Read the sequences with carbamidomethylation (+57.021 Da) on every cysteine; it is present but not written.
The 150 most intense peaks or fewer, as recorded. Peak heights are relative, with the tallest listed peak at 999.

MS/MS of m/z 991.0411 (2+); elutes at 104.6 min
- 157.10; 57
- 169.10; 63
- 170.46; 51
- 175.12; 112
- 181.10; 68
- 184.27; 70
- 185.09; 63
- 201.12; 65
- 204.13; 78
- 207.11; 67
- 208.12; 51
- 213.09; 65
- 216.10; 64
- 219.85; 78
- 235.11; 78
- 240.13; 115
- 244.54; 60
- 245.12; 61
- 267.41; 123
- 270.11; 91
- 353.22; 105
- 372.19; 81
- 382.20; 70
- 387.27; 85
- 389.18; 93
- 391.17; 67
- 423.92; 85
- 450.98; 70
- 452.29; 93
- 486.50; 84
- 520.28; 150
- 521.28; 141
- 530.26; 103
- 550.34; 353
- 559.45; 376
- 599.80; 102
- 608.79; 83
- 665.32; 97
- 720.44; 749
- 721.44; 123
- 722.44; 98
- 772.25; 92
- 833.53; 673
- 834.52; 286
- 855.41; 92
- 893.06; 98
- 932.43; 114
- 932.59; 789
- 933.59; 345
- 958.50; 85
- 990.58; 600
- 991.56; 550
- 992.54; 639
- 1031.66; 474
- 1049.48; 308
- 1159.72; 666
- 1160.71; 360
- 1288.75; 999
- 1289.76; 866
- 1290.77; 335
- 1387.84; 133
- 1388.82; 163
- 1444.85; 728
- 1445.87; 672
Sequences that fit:
  FSSSQGVEQVVLGLYIVR | 99%
Calculated mass: 1980.0680 Da
Mass error: -0.2 ppm
Protein match: U6 snRNA-associated Sm-like protein LSm8 (LSM8, O95777)
Residues: 46-63
Measured neutral mass: 1980.068 Da
Order not fixed by the main ion series: F1-S2, S3-Q5, G13-L14, I16-V17
Explained peaks:
internal GV: 157.10
y1: 175.12
a2: 207.11
internal SQ: 216.10
b2: 235.11
internal SQGV: 372.19
y3: 387.27
b4-H2O: 391.17
y4: 550.34
y6: 720.44
y6+i: 721.44
y6+2i: 722.44
y7: 833.53
b9-H2O: 932.43
y8: 932.59
y8+i: 933.59
y9: 1031.66
b10: 1049.48
y10: 1159.72
y10+i: 1160.71
y11: 1288.75
y11+i: 1289.76
y11+2i: 1290.77
y12: 1387.84
y13: 1444.85
y13+i: 1445.87

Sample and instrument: Sample origin: Homo sapiens. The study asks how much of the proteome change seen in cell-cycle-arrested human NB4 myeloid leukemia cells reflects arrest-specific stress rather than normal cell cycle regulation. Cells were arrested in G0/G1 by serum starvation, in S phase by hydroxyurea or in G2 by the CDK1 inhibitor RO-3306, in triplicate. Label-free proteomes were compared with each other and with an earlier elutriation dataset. Sample conditions: strain: NB4; material: cells; medium: RPMI-1640; method: label-free nanoLC-MS/MS, Q Exactive, Top10 HCD. Note that fragmentation was by HCD.